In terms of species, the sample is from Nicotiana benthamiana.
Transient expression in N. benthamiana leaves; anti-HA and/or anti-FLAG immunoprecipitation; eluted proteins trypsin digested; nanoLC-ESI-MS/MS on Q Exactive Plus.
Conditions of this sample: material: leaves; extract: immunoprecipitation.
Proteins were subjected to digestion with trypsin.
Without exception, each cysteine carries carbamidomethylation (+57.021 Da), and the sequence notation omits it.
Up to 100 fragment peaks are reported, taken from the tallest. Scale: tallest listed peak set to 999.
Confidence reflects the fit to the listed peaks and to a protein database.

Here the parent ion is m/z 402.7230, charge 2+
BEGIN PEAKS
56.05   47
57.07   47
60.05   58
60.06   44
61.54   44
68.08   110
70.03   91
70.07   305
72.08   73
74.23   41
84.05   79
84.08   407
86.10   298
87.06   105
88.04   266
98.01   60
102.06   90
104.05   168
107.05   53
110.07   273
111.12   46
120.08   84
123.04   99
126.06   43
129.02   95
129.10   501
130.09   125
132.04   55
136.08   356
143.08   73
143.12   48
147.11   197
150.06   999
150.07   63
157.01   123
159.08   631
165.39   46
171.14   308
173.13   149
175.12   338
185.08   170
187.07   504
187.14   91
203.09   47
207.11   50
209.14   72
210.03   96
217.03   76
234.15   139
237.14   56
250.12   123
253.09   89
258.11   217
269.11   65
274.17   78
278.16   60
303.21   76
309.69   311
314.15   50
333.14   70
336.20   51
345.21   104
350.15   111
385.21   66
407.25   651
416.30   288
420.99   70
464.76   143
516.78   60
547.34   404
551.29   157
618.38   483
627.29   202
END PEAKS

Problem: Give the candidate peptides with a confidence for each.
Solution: DAAMLKR (confidence 0.99)

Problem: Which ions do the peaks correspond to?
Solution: 175.12 is y1, 303.21 is y2, 416.30 is y3, 547.34 is y4, 274.17 is y4²⁺, 618.38 is y5, 309.69 is y5²⁺, 345.21 is y6²⁺, 187.07 is b2, 258.11 is b3, 88.04 is a1, 159.08 is a2, 84.08 is imm(K-NH3), 86.10 is imm(L/I), 104.05 is imm(M)